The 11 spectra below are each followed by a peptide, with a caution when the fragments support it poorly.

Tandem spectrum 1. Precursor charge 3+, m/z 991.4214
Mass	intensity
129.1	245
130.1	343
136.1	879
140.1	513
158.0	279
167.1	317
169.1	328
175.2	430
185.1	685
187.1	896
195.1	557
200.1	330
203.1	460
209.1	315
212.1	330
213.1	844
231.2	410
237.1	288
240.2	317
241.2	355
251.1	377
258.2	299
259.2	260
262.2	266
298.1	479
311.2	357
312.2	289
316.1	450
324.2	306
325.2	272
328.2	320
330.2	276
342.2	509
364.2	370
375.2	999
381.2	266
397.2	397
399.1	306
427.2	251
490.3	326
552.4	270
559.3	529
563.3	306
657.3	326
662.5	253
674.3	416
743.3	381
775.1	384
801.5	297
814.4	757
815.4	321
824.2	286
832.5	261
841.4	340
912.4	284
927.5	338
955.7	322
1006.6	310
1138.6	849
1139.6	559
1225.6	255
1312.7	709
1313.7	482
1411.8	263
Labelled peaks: -
What it could be: no reliable match

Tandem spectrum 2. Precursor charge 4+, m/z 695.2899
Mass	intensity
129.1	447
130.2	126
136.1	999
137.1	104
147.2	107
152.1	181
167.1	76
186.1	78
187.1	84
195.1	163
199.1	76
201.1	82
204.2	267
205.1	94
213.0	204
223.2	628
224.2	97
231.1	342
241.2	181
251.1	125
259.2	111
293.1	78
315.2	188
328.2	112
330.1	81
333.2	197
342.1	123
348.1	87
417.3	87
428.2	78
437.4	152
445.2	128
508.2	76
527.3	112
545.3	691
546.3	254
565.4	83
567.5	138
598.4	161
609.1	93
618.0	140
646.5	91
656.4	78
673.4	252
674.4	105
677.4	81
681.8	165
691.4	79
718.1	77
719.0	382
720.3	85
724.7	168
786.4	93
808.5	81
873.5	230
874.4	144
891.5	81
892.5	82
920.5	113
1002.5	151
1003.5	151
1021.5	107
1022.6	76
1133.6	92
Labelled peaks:
* 147.2 = y1
* 204.2 = y2
* 333.2 = y3
* 167.1 = y3²⁺
* 545.3 = y5
* 673.4 = y6
* 786.4 = y7
* 873.5 = y8
* 437.4 = y8²⁺
* 1002.5 = y9
* 1133.6 = y10
* 567.5 = y10²⁺
* 618.0 = y11²⁺
* 718.1 = y13²⁺
* 259.2 = b2
* 129.1 = y1-H2O
* 186.1 = y2-H2O
* 187.1 = y2-NH3
* 315.2 = y3-H2O
* 527.3 = y5-H2O
* 656.4 = y6-NH3
* 241.2 = b2-H2O
* 328.2 = b3-H2O
* 231.1 = a2
* 136.1 = imm. Y
* 546.3 = y5 13C
* 874.4 = y8 13C
What it could be:
1) EESYES[Phospho]SGEHESLTMESLKPDEGK | 0.40
2) EESYESS[Phospho]GEHESLTMESLKPDEGK | 0.25
3) EES[Phospho]YESSGEHESLTMESLKPDEGK | 0.20
4) EESYESSGEHES[Phospho]LTMESLKPDEGK | 0.05
Localization is not certain.
Organism: Mus musculus

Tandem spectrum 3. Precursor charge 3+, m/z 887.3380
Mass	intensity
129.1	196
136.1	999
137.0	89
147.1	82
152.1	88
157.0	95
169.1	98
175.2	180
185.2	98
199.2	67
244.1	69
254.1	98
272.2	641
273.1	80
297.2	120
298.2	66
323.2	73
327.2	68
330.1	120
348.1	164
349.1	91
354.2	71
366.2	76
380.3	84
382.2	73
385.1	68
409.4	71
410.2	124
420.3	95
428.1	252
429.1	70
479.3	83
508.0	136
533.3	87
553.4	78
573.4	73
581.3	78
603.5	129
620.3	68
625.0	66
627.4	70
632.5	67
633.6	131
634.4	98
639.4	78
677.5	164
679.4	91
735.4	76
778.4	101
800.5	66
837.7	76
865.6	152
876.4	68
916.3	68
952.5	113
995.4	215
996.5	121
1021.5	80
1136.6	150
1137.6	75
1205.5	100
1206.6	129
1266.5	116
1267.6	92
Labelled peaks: -
What it could be: unassigned

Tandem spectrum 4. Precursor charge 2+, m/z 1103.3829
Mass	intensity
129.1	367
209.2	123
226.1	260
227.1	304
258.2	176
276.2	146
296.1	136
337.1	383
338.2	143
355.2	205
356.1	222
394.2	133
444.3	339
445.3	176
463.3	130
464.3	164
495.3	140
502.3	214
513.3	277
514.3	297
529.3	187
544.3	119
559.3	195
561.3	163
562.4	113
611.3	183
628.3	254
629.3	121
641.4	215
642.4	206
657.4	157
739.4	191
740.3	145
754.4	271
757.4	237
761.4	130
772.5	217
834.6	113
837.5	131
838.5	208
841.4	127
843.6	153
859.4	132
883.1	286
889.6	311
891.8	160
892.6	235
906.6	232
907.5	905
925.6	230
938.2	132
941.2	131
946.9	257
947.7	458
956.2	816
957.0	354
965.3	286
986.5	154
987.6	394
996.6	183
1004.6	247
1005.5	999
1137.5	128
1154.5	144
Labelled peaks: -
What it could be: none found

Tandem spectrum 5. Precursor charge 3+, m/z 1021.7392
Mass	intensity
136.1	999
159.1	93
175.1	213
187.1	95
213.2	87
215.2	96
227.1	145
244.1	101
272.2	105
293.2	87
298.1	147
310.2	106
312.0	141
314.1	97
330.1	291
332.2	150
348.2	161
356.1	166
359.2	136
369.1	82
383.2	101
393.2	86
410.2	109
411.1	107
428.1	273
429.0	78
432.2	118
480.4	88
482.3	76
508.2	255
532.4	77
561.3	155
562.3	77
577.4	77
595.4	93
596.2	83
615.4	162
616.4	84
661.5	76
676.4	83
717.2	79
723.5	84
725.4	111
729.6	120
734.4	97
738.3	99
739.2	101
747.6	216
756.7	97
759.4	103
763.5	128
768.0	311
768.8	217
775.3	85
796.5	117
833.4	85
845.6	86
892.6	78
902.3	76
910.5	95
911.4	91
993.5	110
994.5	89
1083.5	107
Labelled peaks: -
What it could be: none found

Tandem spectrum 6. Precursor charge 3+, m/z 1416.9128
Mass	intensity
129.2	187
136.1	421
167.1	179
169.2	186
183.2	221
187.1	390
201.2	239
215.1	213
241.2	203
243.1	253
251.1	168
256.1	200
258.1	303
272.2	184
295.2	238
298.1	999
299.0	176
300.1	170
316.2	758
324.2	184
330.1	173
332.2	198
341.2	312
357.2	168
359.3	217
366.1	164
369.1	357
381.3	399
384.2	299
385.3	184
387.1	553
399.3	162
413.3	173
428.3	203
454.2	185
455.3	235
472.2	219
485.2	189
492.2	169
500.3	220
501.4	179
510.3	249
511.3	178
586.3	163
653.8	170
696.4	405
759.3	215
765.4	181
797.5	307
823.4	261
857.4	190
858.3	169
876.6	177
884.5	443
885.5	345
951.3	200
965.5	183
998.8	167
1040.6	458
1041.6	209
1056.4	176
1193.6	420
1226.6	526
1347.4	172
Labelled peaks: -
What it could be: unknown

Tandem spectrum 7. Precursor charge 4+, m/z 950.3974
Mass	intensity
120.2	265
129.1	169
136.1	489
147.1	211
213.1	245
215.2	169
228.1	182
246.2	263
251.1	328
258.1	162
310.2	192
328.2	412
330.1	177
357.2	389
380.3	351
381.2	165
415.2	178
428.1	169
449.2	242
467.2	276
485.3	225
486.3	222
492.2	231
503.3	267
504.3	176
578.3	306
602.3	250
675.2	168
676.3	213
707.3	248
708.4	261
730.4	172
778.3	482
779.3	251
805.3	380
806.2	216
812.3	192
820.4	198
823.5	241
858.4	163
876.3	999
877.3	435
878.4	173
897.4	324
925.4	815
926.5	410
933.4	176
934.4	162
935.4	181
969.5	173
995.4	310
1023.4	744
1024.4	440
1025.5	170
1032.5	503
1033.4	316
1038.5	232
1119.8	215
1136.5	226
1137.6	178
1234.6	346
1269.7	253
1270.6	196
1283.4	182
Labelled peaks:
* 147.1 = y1
* 246.2 = y2
* 503.3 = y4
* 602.3 = y5
* 730.4 = y6
* 1269.7 = y11
* 251.1 = b2
* 380.3 = b3
* 676.3 = b5
* 805.3 = b6
* 876.3 = b7
* 1023.4 = b8
* 1136.5 = b9
* 129.1 = y1-H2O
* 228.1 = y2-H2O
* 357.2 = y3-H2O
* 485.3 = y4-H2O
* 969.5 = y8-NH3
* 1032.5 = y17-H3PO4²⁺
* 1234.6 = y21-H3PO4²⁺
* 449.2 = b4-H3PO4
* 578.3 = b5-H3PO4
* 707.3 = b6-H3PO4
* 778.3 = b7-H3PO4
* 925.4 = b8-H3PO4
* 1038.5 = b9-H3PO4
* 995.4 = a8
* 1283.4 = y21²⁺ or y22-H3PO4²⁺
* 120.2 = imm. F
* 136.1 = imm. Y
* 779.3 = b7-H3PO4 13C
* 806.2 = b6 13C
* 877.3 = b7 13C
* 1024.4 = b8 13C
* 1137.6 = b9 13C
* 1270.6 = y11 13C
What it could be:
1) LHES[Phospho]EEAFIPDDSSQYRT[Phospho]PS[Phospho]PGEQQQVQEVK | 0.65
2) LHES[Phospho]EEAFIPDDSS[Phospho]QYRTPS[Phospho]PGEQQQVQEVK | 0.10
3) LHES[Phospho]EEAFIPDDS[Phospho]SQYRTPS[Phospho]PGEQQQVQEVK | 0.10
4) LHES[Phospho]EEAFIPDDSS[Phospho]QYRT[Phospho]PSPGEQQQVQEVK | 0.05
Localization is not certain.
Organism: Mus musculus

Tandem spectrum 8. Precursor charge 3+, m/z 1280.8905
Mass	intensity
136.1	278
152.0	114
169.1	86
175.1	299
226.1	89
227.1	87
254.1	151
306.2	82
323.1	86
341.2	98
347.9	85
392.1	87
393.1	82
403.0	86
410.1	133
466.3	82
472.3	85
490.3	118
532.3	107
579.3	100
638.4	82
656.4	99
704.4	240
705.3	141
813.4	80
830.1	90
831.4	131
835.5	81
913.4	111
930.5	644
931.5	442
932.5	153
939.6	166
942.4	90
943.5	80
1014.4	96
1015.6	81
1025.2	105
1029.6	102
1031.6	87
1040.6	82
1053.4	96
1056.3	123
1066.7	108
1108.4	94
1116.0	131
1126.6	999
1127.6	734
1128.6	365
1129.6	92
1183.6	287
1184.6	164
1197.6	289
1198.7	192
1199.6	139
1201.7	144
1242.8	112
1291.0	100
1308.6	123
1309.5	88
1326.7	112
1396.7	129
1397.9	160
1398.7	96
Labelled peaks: -
What it could be: unidentified

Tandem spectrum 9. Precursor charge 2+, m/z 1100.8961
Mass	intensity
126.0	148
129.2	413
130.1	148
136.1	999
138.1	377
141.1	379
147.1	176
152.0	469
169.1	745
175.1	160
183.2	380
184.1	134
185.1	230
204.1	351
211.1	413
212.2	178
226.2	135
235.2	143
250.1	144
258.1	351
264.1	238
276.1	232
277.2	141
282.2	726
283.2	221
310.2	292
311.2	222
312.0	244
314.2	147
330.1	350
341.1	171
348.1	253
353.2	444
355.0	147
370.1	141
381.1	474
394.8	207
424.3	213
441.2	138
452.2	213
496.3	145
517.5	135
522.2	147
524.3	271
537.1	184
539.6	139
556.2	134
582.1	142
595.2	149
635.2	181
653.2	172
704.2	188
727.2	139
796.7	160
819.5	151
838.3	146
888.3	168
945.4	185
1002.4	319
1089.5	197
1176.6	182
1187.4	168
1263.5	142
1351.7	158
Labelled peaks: -
What it could be: unassigned

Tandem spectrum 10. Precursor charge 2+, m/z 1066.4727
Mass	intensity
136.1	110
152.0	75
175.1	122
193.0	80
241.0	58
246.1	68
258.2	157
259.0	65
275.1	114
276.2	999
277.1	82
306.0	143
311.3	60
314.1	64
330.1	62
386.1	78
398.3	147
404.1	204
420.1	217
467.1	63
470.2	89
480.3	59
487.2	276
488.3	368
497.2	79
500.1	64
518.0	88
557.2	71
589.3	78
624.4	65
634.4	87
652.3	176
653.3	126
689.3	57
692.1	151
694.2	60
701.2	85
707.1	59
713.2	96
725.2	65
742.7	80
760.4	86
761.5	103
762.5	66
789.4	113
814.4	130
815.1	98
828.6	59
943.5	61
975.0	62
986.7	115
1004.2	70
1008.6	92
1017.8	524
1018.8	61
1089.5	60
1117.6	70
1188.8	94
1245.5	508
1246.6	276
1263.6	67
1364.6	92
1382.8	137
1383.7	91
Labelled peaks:
* 175.1 = y1
* 276.2 = y2
* 488.3 = y4
* 652.3 = b6
* 789.4 = b7
* 1364.6 = b14
* 258.2 = y2-H2O
* 470.2 = y4-H2O
* 557.2 = y5-H3PO4
* 814.4 = y8-H3PO4
* 943.5 = y9-H3PO4
* 1117.6 = y11-H3PO4
* 1245.5 = y13-H3PO4
* 1382.8 = y14-H3PO4
* 692.1 = y14-H3PO4²⁺
* 760.4 = y15-H3PO4²⁺
* 311.3 = b3-H2O
* 398.3 = b4-H2O
* 497.2 = b5-H2O
* 634.4 = b6-H2O
* 487.2 = a5
* 624.4 = a6
* 761.5 = a7
* 1017.8 = parent-H3PO4²⁺
* 1246.6 = y13-H3PO4 13C
* 1383.7 = y14-H3PO4 13C
What it could be:
1) LSQSVHHGASSEGSLS[Phospho]PDTR | 0.95
Backbone bonds with an ion: 6 of 19
Organism: Mus musculus

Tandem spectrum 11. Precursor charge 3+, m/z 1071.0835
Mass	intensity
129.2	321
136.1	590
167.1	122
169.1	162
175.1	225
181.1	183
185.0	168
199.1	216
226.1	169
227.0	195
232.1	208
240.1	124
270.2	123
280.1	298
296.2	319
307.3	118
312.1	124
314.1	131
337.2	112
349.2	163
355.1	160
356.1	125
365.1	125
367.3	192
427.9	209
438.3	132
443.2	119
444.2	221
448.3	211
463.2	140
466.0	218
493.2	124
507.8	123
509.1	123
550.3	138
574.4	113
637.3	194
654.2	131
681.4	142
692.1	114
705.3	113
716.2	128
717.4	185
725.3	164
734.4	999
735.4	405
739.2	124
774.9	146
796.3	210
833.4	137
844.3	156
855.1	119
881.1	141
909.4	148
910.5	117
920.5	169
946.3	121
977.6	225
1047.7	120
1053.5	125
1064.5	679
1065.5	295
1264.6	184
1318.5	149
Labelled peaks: -
What it could be: unassigned

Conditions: Organism of origin: Mus musculus. Instrument: Orbitrap Fusion Lumos. Fragments were measured at unit resolution, so match them within 0.5 m/z.